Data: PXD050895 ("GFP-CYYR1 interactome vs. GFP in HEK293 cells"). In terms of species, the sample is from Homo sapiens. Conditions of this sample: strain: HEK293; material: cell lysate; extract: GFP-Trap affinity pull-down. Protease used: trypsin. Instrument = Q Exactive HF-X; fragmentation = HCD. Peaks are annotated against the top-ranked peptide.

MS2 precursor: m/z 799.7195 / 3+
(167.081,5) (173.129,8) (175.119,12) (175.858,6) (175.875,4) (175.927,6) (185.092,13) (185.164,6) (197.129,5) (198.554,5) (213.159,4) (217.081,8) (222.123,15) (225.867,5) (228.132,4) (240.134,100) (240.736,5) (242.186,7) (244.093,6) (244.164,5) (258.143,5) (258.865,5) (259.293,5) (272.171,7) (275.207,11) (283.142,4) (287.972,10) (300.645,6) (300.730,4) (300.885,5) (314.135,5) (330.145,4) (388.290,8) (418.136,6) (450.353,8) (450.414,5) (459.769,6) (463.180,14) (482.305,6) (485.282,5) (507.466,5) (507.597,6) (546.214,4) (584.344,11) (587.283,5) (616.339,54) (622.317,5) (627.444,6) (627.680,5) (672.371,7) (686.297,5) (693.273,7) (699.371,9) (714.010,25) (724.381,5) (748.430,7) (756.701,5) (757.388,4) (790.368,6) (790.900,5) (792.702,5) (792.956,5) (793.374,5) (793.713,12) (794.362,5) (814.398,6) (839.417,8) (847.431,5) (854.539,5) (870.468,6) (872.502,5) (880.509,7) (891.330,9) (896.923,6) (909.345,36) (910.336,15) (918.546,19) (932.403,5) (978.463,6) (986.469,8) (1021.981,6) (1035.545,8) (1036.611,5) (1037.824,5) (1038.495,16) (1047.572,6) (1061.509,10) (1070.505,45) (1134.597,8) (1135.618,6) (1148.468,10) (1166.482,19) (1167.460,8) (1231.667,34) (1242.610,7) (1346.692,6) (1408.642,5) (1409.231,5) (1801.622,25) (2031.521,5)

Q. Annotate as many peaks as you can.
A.
y2	275.21
y3	388.29
y6	748.43
y8	918.55
y8 2+	459.77
y9	1047.57
y10	1134.60
y11	1231.67
y11 2+	616.34
y12	1346.69
y13 2+	724.38
y15 2+	839.42
y16 2+	896.92
y17 2+	978.46
y18 2+	1021.98
y19 2+	1070.51
y19 3+	714.01
y20 3+	756.70
b2	258.14
b10	1166.48
y8-CH4SO	854.54
y19-H2O 2+	1061.51
b2-H2O	240.13
b5-H2O	587.28
b8-H2O	932.40
b10-H2O	1148.47
precursor-H2O 3+	793.71
PS-H2O internal	167.08
PS internal	185.09
VL-CO internal	185.16
VL internal	213.16
DT internal	217.08
LK internal	242.19
TDP internal	314.14
PSYD internal	463.18
PSYDTE internal	693.27

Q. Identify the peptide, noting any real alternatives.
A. EKPSYDTETDPSEGLM[+15.9949]NVLKK [99%]